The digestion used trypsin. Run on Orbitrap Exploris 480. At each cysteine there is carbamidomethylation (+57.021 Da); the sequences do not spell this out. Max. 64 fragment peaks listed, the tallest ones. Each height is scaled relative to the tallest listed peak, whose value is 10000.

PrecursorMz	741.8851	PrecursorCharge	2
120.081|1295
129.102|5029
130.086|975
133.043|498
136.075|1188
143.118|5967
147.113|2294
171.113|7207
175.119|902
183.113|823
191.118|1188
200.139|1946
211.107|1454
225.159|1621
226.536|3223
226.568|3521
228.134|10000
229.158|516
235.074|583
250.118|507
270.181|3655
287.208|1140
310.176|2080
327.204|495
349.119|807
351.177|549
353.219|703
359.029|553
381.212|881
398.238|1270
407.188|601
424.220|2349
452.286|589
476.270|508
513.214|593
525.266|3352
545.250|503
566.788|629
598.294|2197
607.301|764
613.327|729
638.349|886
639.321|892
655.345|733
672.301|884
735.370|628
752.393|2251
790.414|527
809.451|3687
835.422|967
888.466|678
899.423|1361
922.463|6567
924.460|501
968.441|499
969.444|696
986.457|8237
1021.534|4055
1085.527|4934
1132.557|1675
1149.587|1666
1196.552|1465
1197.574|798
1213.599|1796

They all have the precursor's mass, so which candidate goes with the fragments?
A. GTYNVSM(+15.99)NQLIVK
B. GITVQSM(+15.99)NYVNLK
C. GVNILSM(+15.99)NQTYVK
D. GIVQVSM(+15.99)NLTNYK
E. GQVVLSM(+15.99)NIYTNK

D, i.e. GIVQVSM(+15.99)NLTNYK.

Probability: 0.99
Fragment matches: {"y1": 147.113, "y2": 310.176, "y3": 424.220, "y4": 525.266, "y5": 638.349, "y6": 752.393, "y7": 899.423, "y8": 986.457, "y9": 1085.527, "y10++": 607.301, "b2": 171.113, "b3": 270.181, "b4": 398.238, "y1-H2O": 129.102, "y1-NH3": 130.086, "y3-NH3": 407.188, "y6-NH3": 735.370, "y8-CH4SO": 922.463, "y8-H2O": 968.441, "y9-CH4SO": 1021.534, "y10-CH4SO": 1149.587, "y10-NH3": 1196.552, "y10-H2O++": 598.294, "b4-NH3": 381.212, "a2": 143.118, "internal-VQ-CO": 200.139, "internal-VQ": 228.134, "internal-SM(+15.99)": 235.074, "internal-VQV": 327.204, "internal-SM(+15.99)N": 349.119, "imm(Y)": 136.075}